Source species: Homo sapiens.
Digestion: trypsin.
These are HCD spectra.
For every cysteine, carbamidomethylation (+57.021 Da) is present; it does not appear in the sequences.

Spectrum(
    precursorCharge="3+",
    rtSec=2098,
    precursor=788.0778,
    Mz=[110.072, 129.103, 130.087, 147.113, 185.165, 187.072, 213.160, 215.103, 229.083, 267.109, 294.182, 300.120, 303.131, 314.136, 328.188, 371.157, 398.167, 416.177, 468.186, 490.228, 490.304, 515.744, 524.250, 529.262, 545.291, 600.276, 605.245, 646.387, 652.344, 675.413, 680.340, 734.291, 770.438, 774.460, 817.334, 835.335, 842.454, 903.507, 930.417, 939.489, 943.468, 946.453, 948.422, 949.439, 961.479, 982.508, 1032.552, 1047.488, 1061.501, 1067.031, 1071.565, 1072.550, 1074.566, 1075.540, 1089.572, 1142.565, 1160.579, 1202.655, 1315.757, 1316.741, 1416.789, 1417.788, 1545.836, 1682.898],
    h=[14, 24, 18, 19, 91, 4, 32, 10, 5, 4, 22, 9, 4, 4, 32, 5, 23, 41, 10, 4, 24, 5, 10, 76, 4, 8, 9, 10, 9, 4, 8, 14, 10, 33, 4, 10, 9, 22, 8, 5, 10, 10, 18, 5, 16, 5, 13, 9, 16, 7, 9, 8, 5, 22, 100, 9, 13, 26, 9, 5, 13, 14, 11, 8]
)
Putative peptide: VLDASGHHETLIGEEQRPVFK, probability 99%
Molecular formula: C104H164N30O33 | Monoisotopic mass: 2361.2077 Da | Error: +1.6 ppm | Explained intensity: 65% | Protein match: KICSTOR complex protein ITFG2 (ITFG2, Q969R8) | Protein positions: 100-120 | Measured neutral mass: 2361.212 Da
Peak identities:
* 147.113 = y1
* 294.182 = y2
* 490.304 = y4
* 774.460 = y6
* 903.507 = y7
* 1032.552 = y8
* 1089.572 = y9
* 545.291 = y9++
* 1202.655 = y10
* 1315.757 = y11
* 1416.789 = y12
* 1545.836 = y13
* 1682.898 = y14
* 982.508 = y17++
* 1075.540 = y19++
* 213.160 = b2
* 328.188 = b3
* 680.340 = b7
* 946.453 = b9
* 1047.488 = b10
* 524.250 = b10++
* 1160.579 = b11
* 129.103 = y1-H2O
* 130.087 = y1-NH3
* 1071.565 = y9-H2O
* 1072.550 = y9-NH3
* 1067.031 = y19-NH3++
* 1142.565 = b11-H2O
* 185.165 = a2
* 652.344 = a7
* 187.072 = internal DA
* 267.109 = internal HE
* 110.072 = imm H
* 1417.788 = y12 iso1